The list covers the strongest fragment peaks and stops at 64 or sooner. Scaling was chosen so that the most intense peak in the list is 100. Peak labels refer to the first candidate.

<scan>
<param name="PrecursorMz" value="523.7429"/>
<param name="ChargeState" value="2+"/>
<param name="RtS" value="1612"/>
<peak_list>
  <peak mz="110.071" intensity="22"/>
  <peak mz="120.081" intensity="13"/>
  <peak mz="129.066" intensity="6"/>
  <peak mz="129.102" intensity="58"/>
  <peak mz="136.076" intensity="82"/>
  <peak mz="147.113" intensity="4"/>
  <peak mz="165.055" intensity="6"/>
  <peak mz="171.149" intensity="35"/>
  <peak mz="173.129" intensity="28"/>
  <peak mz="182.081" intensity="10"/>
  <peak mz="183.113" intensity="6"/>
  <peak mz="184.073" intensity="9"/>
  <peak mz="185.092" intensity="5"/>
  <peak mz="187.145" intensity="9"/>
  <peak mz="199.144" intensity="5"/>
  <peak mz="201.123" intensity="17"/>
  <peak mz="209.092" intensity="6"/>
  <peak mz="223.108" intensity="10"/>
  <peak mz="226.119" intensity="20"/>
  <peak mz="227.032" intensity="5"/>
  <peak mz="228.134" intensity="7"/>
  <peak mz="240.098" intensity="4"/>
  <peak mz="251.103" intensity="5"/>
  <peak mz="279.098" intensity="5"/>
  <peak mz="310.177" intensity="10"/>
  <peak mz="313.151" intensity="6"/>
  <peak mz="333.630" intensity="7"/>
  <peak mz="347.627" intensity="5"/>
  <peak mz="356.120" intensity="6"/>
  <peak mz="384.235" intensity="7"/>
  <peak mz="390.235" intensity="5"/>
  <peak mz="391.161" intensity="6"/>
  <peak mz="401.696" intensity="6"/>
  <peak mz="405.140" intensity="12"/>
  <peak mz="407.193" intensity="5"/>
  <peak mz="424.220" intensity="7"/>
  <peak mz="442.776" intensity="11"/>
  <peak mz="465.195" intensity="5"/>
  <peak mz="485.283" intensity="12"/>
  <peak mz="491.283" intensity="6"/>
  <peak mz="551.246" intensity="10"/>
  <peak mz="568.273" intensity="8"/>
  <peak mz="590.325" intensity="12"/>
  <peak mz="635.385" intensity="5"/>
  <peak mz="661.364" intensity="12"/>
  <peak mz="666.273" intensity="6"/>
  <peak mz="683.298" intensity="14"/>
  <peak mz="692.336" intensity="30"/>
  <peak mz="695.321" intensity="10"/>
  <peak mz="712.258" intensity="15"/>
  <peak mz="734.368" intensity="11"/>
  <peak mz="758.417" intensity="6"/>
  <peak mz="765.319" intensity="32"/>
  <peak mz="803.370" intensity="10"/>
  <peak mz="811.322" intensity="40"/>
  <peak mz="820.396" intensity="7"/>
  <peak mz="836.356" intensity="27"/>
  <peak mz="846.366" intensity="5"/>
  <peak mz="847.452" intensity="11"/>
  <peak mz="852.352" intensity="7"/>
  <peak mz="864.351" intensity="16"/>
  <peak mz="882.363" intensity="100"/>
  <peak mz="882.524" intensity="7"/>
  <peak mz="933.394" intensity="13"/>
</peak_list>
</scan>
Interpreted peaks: 136.08 Y immonium, 173.13 a2, 182.08 y1, 183.11 b2-H2O, 201.12 b2, 310.18 y2, 407.19 y3-NH3, 424.22 y3, 551.25 y5-NH3, 568.27 y5, 666.27 y6-NH3, 683.30 y6, 846.37 y7, 933.39 y8
Proposed peptide: ISYDGSNKY
Estimated confidence: high
PTMs: none
Molecular formula: C46H67N11O17
Calculated monoisotopic mass: 1045.4716 Da
Explained intensity: 24%
Bond coverage: 7 of 8
Observed mass: 1045.471 Da

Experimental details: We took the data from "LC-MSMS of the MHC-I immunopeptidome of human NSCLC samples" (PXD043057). The biological material was derived from Homo sapiens. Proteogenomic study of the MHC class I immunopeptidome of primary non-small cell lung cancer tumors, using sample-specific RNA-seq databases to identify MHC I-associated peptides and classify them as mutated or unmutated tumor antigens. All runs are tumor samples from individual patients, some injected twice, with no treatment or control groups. Experimental condition: material: lung tumor tissue; clinical group: non-small cell lung carcinoma; extract: MHC class I immunoprecipitation (W6/32), eluted peptides. Was there a digestion step? No, the peptides were measured without protease treatment. The data come from orbitrap.